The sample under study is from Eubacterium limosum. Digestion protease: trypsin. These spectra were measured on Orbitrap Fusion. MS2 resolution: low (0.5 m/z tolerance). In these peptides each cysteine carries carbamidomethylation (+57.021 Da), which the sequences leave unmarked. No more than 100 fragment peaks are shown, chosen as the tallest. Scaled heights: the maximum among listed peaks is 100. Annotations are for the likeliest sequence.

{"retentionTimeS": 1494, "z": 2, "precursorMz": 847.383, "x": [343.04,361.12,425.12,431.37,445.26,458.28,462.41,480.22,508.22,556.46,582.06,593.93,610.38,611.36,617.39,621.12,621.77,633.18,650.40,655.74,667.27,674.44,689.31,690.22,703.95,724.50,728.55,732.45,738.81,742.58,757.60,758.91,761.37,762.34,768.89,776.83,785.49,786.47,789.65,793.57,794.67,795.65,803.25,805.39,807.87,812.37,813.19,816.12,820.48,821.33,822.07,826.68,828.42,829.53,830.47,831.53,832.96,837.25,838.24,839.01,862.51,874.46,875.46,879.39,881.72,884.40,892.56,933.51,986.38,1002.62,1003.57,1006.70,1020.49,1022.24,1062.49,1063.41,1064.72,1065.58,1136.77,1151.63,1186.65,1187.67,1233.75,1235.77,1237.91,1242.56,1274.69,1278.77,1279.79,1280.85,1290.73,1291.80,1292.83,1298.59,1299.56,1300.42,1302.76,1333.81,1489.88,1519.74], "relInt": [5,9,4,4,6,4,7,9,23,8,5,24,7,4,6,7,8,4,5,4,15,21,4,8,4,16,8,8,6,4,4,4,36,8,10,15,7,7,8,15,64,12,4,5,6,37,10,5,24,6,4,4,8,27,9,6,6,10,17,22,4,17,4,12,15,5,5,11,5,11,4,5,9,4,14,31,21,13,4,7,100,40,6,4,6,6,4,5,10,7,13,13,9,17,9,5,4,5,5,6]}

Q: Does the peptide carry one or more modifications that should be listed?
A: No modification to report.

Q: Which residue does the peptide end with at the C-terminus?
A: It is arginine (R).

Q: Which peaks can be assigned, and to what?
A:
ion	m/z
y3	431.37
y5	617.39
y6	674.44
y7	761.37
y8	874.46
y9	1002.62
y11	1186.65
y11^2	593.93
y12	1333.81
y12^2	667.27
y13^2	724.50
b3	361.12
b4	508.22
b7	820.48
b8	933.51
b9	1020.49
b14	1519.74
b7-NH3	803.25
a4	480.22
precursor-H2O^2	838.24
y7+i	762.34
b7+i	821.33
y8+i	875.46
y11+i	1187.67

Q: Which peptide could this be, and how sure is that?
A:
  MDNFPSQLSGGEQQR | very strong

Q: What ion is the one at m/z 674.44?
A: Assignment for m/z 674.44: y6, i.e. the last 6 residues (GGEQQR), charge 1+.

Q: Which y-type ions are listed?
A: y3, y5, y6, y7, y8, y9, y11, y12 and y13.